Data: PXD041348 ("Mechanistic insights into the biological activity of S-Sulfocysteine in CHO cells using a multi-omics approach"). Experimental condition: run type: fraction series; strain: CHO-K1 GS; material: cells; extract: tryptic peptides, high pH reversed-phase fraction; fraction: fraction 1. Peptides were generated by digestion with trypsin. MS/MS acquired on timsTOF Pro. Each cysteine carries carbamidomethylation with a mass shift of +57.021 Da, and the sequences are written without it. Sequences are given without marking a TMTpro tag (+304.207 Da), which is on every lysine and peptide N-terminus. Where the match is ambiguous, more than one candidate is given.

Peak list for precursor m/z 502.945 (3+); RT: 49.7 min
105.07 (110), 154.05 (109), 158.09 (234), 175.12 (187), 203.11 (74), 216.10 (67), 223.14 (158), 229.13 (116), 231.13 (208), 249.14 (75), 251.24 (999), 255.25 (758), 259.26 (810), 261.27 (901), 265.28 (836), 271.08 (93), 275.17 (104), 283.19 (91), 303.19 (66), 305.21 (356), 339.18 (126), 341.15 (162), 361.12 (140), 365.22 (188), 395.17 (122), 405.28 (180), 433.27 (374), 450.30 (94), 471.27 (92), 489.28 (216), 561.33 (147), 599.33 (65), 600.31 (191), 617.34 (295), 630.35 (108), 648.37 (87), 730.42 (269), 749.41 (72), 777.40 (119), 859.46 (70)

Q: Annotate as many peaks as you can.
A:
489.28: y4
617.34: y5
730.42: y6
859.46: y7
433.27: b1
561.33: b2
648.37: b3
777.40: b4
158.09: y1-NH3
471.27: y4-H2O
599.33: y5-H2O
600.31: y5-NH3
630.35: b3-H2O
405.28: a1
749.41: a4
305.21: cleaved tag

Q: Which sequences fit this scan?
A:
1. QQSELQSQVR | 99%

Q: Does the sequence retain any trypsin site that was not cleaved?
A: No missed cleavages.

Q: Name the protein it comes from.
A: LIM and SH3 domain protein 1 (Lasp1, A0A3L7HCL7), residues 76 to 85; number of other genes with the same peptide: 1.